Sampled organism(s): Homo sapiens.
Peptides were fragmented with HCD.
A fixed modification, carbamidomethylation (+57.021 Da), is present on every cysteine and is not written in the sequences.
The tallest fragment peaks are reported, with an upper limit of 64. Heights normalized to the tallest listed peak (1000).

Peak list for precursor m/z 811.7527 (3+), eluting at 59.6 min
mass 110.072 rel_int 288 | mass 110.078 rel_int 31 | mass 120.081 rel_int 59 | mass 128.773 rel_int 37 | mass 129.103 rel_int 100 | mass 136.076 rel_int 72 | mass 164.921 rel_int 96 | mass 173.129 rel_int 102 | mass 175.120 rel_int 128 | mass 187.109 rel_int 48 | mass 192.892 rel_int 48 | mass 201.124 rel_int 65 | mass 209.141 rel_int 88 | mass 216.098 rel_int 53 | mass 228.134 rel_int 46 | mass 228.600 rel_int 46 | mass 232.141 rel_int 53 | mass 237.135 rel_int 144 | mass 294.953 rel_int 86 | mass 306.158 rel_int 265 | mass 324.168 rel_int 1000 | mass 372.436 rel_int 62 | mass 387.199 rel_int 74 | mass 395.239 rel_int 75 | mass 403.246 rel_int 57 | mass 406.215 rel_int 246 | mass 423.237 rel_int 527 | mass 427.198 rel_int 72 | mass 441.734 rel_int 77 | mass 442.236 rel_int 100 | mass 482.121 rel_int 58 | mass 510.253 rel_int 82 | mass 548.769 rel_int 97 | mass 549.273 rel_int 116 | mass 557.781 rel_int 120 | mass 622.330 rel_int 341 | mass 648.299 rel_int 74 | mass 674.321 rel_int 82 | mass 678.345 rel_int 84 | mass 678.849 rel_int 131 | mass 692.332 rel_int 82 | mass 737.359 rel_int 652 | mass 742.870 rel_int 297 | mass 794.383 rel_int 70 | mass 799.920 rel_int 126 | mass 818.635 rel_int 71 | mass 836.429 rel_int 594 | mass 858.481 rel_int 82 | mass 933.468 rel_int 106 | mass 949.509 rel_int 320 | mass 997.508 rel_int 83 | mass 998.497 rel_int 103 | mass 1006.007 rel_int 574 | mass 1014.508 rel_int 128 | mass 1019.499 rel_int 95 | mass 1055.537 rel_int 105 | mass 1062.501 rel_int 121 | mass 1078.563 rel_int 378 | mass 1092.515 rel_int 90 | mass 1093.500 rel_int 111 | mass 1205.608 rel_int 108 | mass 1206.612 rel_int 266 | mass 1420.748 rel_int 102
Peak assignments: 175.120 is y(1), 622.330 is y(5), 737.359 is y(6), 836.429 is y(7), 949.509 is y(8), 1078.563 is y(9), 1206.612 is y(10), 1420.748 is y(12), 1006.007 is y(18)(2+), 1055.537 is y(19)(2+), 187.109 is b(2), 324.168 is b(3), 423.237 is b(4), 406.215 is b(8)(2+), 441.734 is b(9)(2+), 557.781 is b(11)(2+), 678.345 is b(13)(2+), 742.870 is b(14)(2+), 442.236 is y(4)-NH3, 997.508 is y(18)-NH3(2+), 306.158 is b(3)-H2O, 548.769 is b(11)-H2O(2+), 395.239 is a(4), 209.141 is int(VH-CO), 237.135 is int(VH), 110.072 is immonium H, 136.076 is immonium Y, 549.273 is b(11)-H2O(2+) M+1, 678.849 is b(13)(2+) M+1
Plausible peptides: {"SVHVPGPHAMTIQELVDYVNAR": "firm"}
Modifications: none | Calculated monoisotopic mass: 2432.2271 Da | Species: Homo sapiens | Neutral mass: 2432.236 Da | Residues whose order the peaks leave open: S1-V2, P5-H8, Y18-A21